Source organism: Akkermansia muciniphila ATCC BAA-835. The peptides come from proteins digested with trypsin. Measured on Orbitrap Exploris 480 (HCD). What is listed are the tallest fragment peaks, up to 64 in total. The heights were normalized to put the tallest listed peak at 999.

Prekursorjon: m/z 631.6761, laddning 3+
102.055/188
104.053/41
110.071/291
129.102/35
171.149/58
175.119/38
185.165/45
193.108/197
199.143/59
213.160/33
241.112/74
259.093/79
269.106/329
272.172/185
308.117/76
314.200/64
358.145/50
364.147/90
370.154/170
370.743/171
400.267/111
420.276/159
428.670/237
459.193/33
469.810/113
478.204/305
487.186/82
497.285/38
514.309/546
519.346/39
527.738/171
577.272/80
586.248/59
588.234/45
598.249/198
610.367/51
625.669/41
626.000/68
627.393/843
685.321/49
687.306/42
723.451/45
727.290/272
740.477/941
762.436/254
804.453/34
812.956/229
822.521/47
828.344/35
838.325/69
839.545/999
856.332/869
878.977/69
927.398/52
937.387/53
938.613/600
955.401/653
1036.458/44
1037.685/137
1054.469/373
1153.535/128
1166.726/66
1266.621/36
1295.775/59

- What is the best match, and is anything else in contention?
  HMTPMEEVVVLLNKPR
Confidence: very strong, 99%
Other contenders: none close

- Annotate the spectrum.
  immonium E at 102.055 | immonium M at 104.053 | immonium H at 110.071 | int VV-CO at 171.149 | y1 at 175.119 | int VL-CO at 185.165 | int VV at 199.143 | int VL at 213.160 | a2 at 241.112 | int EE at 259.093 | b2 at 269.106 | y2 at 272.172 | y5++ at 314.200 | int PME at 358.145 | b6++ at 364.147 | b3 at 370.154 | y6++ at 370.743 | y3 at 400.267 | y7++ at 420.276 | b7++ at 428.670 | int TPME at 459.193 | y8++ at 469.810 | b8++ at 478.204 | int PMEE at 487.186 | y4-NH3 at 497.285 | y4 at 514.309 | y9++ at 519.346 | b9++ at 527.738 | b10++ at 577.272 | b5 at 598.249 | y5-NH3 at 610.367 | parent-H2O+++ at 625.669 | parent-NH3+++ at 626.000 | y5 at 627.393 | int PMEEVV at 685.321 | y6-NH3 at 723.451 | b6 at 727.290 | y6 at 740.477 | y13++ at 762.436 | y14++ at 812.956 | y7-NH3 at 822.521 | b7-H2O at 838.325 | y7 at 839.545 | b7 at 856.332 | b8-H2O at 937.387 | y8 at 938.613 | b8 at 955.401 | b9-H2O at 1036.458 | y9 at 1037.685 | b9 at 1054.469 | b10 at 1153.535 | y10 at 1166.726 | b11 at 1266.621 | y11 at 1295.775

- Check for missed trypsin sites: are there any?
  None present.

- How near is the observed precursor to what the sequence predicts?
  The theoretical m/z is 631.6743, which gives an error of +2.8 ppm.

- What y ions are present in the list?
  y1, y2, y3, y4, y5, y6, y7, y8, y9, y10, y11, y13 and y14.

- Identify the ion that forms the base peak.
  The ion y7 accounts for m/z 839.545: the last 7 residues (VLLNKPR), charge 1+.